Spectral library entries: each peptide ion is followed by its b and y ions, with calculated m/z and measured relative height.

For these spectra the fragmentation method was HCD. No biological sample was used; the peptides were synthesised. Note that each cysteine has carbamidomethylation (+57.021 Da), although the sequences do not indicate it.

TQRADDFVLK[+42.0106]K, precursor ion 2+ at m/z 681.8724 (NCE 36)
147.113 (31) y1
230.114 (7) b2
317.218 (99) y2
344.156 (3) b6 2+
386.215 (9) b3
417.691 (6) b7 2+
430.302 (25) y3
457.252 (3) b4
529.371 (5) y4
572.279 (27) b5
676.439 (7) y5
687.306 (100) b6
791.466 (3) y6
834.374 (70) b7
933.442 (86) b8
977.530 (1) y8
1046.526 (65) b9
1216.632 (18) b10

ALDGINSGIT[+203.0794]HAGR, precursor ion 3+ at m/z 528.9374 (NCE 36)
175.119 (9) y1
185.128 (100) b2
232.140 (22) y2
300.155 (26) b3
303.178 (37) y3
357.177 (49) b4
440.236 (48) y4
457.738 (3) y7 2+
470.261 (3) b5
744.363 (8) y5
914.469 (24) y7
1001.501 (9) y8
1115.544 (13) y9

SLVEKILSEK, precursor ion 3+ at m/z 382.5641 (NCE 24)
147.113 (6) y1
201.123 (27) b2
276.155 (1) y2
359.229 (9) y6 2+
363.187 (8) y3
423.750 (11) y7 2+
429.234 (1) b4
473.284 (100) y8 2+
476.271 (13) y4
529.826 (9) y9 2+
589.356 (12) y5
670.413 (3) b6
717.451 (20) y6
846.493 (10) y7

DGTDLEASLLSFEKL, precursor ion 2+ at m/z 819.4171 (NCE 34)
132.102 (7) y1
173.056 (33) b2
260.197 (97) y2
274.103 (57) b3
389.130 (100) b4
389.239 (34) y3
502.214 (28) b5
536.308 (47) y4
623.340 (99) y5
631.257 (18) b6
702.294 (9) b7
736.424 (46) y6
789.326 (6) b8
849.508 (23) y7
902.410 (4) b9
936.540 (54) y8
1007.577 (83) y9
1015.494 (2) b10
1136.620 (77) y10
1249.704 (21) y11
1364.731 (12) y12

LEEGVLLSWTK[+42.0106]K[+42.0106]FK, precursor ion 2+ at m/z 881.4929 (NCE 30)
147.113 (8) y1
243.134 (46) b2
294.181 (11) y2
372.177 (12) b3
429.198 (17) b4
464.287 (22) y3
528.266 (24) b5
634.392 (22) y4
641.350 (19) b6
735.440 (30) y5
754.435 (6) b7
921.519 (38) y6
1008.551 (100) y7
1121.635 (67) y8
1234.719 (67) y9
1390.809 (11) y11
1519.852 (7) y12

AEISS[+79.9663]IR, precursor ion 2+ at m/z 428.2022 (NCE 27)
175.119 (28) y1
201.087 (100) b2
271.620 (6) y4 2+
288.203 (25) y2
314.171 (5) b3
328.162 (11) y5 2+
455.201 (11) y3
542.233 (40) y4
655.317 (75) y5
784.360 (5) y6

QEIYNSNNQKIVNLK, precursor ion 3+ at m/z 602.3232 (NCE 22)
147.113 (7) y1
260.197 (4) y2
371.193 (26) b3
374.240 (4) y3
473.308 (7) y4
579.336 (19) y10 2+
586.392 (7) y5
636.357 (41) y11 2+
717.889 (100) y12 2+

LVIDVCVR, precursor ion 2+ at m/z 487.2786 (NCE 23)
175.119 (2) y1
213.160 (51) b2
326.244 (5) b3
381.202 (22) y6 2+
430.737 (3) y7 2+
434.218 (8) y3
441.271 (3) b4
533.286 (11) y4
540.339 (1) b5
648.313 (32) y5
761.397 (100) y6
860.466 (5) y7

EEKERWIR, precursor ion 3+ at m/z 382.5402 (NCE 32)
175.119 (34) y1
288.203 (19) y2
315.695 (40) y4 2+
380.217 (100) y5 2+
444.264 (87) y6 2+
474.282 (26) y3
486.251 (3) b7 2+
508.785 (30) y7 2+

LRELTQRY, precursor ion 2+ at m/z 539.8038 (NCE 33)
182.081 (50) y1
270.192 (26) b2
307.187 (5) b5 2+
399.235 (19) b3
449.267 (69) b7 2+
466.241 (12) y3
483.262 (20) y7 2+
512.319 (29) b4
567.289 (33) y4
613.367 (32) b5
680.373 (35) y5
741.425 (37) b6
809.415 (100) y6